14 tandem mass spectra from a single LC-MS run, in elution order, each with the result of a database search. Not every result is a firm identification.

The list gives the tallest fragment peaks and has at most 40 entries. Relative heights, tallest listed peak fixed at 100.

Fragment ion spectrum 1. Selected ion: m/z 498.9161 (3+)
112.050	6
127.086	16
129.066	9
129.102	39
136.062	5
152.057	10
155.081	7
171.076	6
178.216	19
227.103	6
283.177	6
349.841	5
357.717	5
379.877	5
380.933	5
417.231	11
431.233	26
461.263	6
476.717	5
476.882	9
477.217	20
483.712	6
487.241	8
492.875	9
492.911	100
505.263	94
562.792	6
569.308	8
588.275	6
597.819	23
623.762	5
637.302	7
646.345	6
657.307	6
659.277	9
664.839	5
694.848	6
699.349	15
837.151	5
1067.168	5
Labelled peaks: none
Likeliest peptide: unknown

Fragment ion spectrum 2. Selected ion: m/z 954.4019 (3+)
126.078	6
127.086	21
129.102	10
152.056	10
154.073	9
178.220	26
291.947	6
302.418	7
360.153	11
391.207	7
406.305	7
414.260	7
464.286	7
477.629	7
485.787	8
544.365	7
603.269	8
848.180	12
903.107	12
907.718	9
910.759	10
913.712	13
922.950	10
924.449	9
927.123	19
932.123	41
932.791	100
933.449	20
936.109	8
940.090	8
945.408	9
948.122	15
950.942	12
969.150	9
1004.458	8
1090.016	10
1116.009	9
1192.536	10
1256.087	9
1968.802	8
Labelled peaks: none
Likeliest peptide: unassigned

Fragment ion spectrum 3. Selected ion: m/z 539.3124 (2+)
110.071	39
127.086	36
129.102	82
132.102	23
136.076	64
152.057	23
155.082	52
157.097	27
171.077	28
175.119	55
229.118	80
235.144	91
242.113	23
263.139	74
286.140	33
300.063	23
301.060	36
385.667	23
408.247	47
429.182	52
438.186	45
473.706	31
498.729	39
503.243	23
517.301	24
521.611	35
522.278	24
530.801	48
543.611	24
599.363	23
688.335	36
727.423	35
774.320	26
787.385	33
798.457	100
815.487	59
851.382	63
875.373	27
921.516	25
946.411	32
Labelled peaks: y7-NH3 = 798.457 | a2 = 235.144 | b2 = 263.139 | immonium Y = 136.076 | y7 = 815.487 | y1 = 175.119 | p-NH3++ = 530.801 | y7++ = 408.247 | y6-NH3 = 727.423 | y5-NH3 = 599.363
Likeliest peptide: YVAQATRLR
Est. probability: 0.55

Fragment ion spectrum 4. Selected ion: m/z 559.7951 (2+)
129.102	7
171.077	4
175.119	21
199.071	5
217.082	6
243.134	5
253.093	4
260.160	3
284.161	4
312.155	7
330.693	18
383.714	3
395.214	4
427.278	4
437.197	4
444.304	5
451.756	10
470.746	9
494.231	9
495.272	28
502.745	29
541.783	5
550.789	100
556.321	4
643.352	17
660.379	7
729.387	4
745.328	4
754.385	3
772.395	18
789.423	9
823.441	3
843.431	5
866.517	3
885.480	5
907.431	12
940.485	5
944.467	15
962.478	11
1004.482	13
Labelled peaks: p-H2O++ = 550.789 | y8++ = 495.272 | y1 = 175.119 | y5++ = 330.693 | y6-NH3 = 772.395 | y5-NH3 = 643.352 | b8 = 944.467 | y7++ = 451.756 | y6 = 789.423 | b3-H2O = 312.155 | y5 = 660.379 | b2 = 217.082 | b2-H2O = 199.071 | IE internal = 243.134 | y7-NH3 = 885.480 | y3 = 444.304 | y4-NH3 = 556.321 | y6++ = 395.214 | y3-NH3 = 427.278
Likeliest peptide: ESIESEIRR
Est. probability: 0.98

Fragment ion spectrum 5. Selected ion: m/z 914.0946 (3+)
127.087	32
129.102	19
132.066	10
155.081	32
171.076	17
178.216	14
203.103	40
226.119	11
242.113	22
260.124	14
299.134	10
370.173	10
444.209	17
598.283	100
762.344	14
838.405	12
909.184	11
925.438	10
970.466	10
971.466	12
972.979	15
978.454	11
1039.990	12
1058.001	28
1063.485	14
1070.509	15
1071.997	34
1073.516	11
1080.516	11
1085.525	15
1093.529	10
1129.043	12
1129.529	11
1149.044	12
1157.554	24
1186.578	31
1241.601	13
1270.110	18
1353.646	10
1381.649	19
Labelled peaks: none
Likeliest peptide: unknown

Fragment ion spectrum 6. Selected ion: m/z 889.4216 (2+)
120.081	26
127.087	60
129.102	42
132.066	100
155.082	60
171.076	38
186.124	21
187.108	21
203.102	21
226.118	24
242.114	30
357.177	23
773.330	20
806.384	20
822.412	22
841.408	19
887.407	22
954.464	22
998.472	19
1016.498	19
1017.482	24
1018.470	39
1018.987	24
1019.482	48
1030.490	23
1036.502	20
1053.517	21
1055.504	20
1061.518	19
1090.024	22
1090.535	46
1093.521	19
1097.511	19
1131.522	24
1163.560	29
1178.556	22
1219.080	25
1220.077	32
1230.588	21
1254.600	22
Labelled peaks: none
Likeliest peptide: unidentified

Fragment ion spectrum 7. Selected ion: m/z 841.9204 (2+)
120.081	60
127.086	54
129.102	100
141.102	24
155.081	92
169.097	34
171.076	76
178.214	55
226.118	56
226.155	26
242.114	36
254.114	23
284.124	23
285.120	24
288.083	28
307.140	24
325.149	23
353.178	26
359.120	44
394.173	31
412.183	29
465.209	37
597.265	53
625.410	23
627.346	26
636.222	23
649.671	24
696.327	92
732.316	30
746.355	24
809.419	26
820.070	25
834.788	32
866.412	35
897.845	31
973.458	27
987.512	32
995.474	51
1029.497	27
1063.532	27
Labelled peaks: none
Likeliest peptide: no confident match

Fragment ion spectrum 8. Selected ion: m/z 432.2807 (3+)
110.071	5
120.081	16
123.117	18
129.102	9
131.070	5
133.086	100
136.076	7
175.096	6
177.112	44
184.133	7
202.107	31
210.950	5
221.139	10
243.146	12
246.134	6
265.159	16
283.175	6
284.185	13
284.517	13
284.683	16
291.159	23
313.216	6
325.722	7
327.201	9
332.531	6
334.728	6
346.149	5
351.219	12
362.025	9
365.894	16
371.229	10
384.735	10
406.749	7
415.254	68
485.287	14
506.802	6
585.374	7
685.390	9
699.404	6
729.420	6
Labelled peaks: none
Likeliest peptide: no reliable match

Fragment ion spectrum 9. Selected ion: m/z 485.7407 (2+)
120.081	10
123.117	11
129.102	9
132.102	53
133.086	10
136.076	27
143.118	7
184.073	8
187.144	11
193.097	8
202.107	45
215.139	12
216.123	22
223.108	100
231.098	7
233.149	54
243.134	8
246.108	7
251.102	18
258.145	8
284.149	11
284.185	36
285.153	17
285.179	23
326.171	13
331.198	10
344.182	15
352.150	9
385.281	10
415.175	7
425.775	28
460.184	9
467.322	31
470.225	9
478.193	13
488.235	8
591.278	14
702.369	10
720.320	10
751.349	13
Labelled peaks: a2 = 223.108 | y2 = 233.149 | y1 = 132.102 | immonium Y = 136.076 | b2 = 251.102 | y3-H2O = 344.182 | b6-H2O = 591.278 | b5-H2O = 478.193 | y2-H2O = 215.139 | y7-H2O = 702.369 | b7-H2O = 720.320 | b3 = 352.150 | SGL internal = 258.145 | LE internal = 243.134 | ET internal = 231.098 | TSG internal = 246.108
Likeliest peptide: SYTSGLETL
Est. probability: 0.75

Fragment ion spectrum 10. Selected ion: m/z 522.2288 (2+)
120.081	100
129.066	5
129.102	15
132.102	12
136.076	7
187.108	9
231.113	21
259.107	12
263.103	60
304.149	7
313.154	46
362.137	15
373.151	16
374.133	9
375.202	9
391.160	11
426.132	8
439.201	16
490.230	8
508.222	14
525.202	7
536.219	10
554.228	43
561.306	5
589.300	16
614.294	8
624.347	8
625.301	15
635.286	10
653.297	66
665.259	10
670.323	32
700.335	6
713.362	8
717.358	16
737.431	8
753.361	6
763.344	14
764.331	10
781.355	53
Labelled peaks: immonium F = 120.081 | y5 = 653.297 | b2 = 263.103 | y7 = 781.355 | y4 = 554.228 | b4-H2O = 373.151 | b7 = 763.344 | b4 = 391.160 | y4-H2O = 536.219 | y5-H2O = 635.286 | VS internal = 187.108 | FGAV internal = 375.202 | b5 = 490.230 | GA internal = 129.066
Likeliest peptide: DFGAVSWDF
Est. probability: 0.60

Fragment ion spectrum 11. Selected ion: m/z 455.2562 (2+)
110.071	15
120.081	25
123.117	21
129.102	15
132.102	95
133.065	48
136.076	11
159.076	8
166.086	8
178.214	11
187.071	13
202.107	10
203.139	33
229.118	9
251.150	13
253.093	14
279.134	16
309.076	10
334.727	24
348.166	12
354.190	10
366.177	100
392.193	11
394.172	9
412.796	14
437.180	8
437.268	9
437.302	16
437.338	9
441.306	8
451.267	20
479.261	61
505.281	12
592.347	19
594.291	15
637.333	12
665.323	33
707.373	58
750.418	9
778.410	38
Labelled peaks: b3 = 366.177 | y1 = 132.102 | b4 = 479.261 | b6 = 707.373 | b7 = 778.410 | y2 = 203.139 | a4 = 451.267 | b5 = 592.347 | immonium H = 110.071 | DH internal = 253.093 | DA internal = 187.071 | HI internal = 251.150 | b3-H2O = 348.166 | b6++ = 354.190 | b2 = 229.118 | a7 = 750.418 | DA-CO internal = 159.076
Likeliest peptide: IDHILDAL
Est. probability: 0.90

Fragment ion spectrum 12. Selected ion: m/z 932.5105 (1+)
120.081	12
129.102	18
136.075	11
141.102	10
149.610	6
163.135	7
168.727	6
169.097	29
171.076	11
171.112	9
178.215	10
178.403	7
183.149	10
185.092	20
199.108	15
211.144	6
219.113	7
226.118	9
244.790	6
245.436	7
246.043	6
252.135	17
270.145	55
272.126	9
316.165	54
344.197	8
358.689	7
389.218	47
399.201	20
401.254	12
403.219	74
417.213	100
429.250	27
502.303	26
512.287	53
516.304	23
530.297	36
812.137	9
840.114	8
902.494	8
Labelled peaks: b4 = 417.213 | y4 = 403.219 | b3 = 270.145 | PAF internal = 316.165 | b5-H2O = 512.287 | a4 = 389.218 | b5 = 530.297 | PA internal = 169.097 | PAFL internal = 429.250 | a5 = 502.303 | y5 = 516.304 | PS internal = 185.092 | b4-H2O = 399.201 | b2 = 199.108 | immonium F = 120.081 | LP-CO internal = 183.149 | PA-CO internal = 141.102 | a2 = 171.112 | PSS internal = 272.126 | AF internal = 219.113 | LP internal = 211.144
Likeliest peptide: TPAFLPSSL
Est. probability: 0.90

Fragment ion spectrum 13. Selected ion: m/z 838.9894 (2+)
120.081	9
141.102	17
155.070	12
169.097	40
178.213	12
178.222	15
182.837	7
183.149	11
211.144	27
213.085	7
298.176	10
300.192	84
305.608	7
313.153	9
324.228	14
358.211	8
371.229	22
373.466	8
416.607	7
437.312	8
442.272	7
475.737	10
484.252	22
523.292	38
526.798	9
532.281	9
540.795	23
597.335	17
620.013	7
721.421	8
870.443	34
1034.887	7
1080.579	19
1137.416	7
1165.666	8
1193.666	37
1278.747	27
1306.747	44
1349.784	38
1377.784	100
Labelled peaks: b13 = 1377.784 | y3 = 300.192 | b12 = 1306.747 | AP internal = 169.097 | a13 = 1349.784 | b11 = 1193.666 | b8 = 870.443 | LP internal = 211.144 | a12 = 1278.747 | b10++ = 540.795 | b9++ = 484.252 | y4 = 371.229 | b10 = 1080.579 | b11++ = 597.335 | AP-CO internal = 141.102 | LPL internal = 324.228 | LP-CO internal = 183.149 | b9-NH3++ = 475.737 | b10-NH3++ = 532.281 | a11 = 1165.666 | LPLL internal = 437.312 | b2-NH3 = 213.085
Likeliest peptide: TQAREGNLPLLIAPAL
Est. probability: 0.90

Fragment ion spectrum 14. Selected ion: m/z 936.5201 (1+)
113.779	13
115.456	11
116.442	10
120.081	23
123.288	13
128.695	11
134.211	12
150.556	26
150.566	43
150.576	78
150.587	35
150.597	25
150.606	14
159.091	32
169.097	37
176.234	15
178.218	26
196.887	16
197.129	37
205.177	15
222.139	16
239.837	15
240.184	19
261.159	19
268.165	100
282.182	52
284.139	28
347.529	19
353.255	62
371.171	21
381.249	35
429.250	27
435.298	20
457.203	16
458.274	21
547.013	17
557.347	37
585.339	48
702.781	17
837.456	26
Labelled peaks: b3 = 268.165 | a4 = 353.255 | PAI internal = 282.182 | b6 = 585.339 | b2 = 197.129 | a6 = 557.347 | b4 = 381.249 | PAIF internal = 429.250 | y8 = 837.456 | immonium F = 120.081
Likeliest peptide: VPAIFGVSF
Est. probability: 0.90

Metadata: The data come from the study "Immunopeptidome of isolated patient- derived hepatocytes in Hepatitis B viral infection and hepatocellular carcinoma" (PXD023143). Material from Homo sapiens was analysed. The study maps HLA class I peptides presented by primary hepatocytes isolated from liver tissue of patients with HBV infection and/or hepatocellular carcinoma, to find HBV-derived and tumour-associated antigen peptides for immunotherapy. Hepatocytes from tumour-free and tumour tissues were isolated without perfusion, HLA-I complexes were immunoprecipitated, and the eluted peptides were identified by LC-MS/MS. Sample conditions: extract: HLA-I bound peptides (immunoprecipitation). Was there a digestion step? No, the peptides were measured without protease treatment. The spectra come from Orbitrap Fusion Lumos, and fragmentation was by HCD.